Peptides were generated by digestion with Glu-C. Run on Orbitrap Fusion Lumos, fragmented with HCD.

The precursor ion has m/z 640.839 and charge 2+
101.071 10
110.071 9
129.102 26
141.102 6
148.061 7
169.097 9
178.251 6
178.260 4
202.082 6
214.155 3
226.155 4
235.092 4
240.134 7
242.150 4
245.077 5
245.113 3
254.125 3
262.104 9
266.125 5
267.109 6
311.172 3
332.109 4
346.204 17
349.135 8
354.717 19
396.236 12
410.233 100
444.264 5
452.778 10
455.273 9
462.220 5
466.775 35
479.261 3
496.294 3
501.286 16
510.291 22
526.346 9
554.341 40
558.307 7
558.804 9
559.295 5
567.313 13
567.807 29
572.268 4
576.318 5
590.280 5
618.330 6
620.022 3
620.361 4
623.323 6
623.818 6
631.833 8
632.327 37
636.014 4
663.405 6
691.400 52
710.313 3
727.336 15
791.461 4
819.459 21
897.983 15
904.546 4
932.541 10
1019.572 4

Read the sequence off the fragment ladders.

Precursor (2+) at m/z 640.839: neutral mass 1279.663 Da.

The y ions, taken from the C-terminus, build up from water plus a proton (19.018):
y1 148.061: +129.043 = E
y2 262.104: +114.043 = N
y3 349.135: +87.031 = S
y4 462.220: +113.085 = L/I
y5 590.280: +128.060 = Q
y6 727.336: +137.056 = H
End of the y ladder to MH+: 553.33 = a gap, not read here

The b series goes from the N-terminus, and its starting value is a proton (1.007):
b(n) 455.273: +454.266 = a gap, not read here
b(n) 554.341: +99.068 = V
b(n) 691.400: +137.059 = H
b(n) 819.459: +128.059 = Q
b(n) 932.541: +113.082 = L/I
b(n) 1019.572: +87.031 = S
End of the b ladder to MH+ - H2O: 243.09 = maybe D + Q, or E + N, or G + W; order not shown

Combined: <454.266>VHQLSNE. These steps give only the mass of each gap. L is written for L/I.

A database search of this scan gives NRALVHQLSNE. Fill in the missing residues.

Gap 454.266 -> NRAL (454.265)
The whole peptide comes to 1279.663 Da, against 1279.663 measured.

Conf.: 99%
Fragment annotation: 148.061 [y(1)], 262.104 [y(2)], 349.135 [y(3)], 462.220 [y(4)], 590.280 [y(5)], 727.336 [y(6)], 455.273 [b(4)], 554.341 [b(5)], 691.400 [b(6)], 346.204 [b(6)++], 819.459 [b(7)], 410.233 [b(7)++], 932.541 [b(8)], 466.775 [b(8)++], 1019.572 [b(9)], 510.291 [b(9)++], 567.313 [b(10)++], 245.077 [y(2)-NH3], 332.109 [y(3)-NH3], 572.268 [y(5)-H2O], 710.313 [y(6)-NH3], 254.125 [b(2)-NH3], 501.286 [b(9)-H2O++], 558.307 [b(10)-H2O++], 558.804 [b(10)-NH3++], 526.346 [a(5)], 663.405 [a(6)], 791.461 [a(7)], 904.546 [a(8)], 631.833 [precursor-H2O++], 632.327 [precursor-NH3++], 202.082 [int(SN)], 214.155 [int(QL-CO)], 242.150 [int(QL)], 266.125 [int(HQ)], 101.071 [imm. Q], 110.071 [imm. H]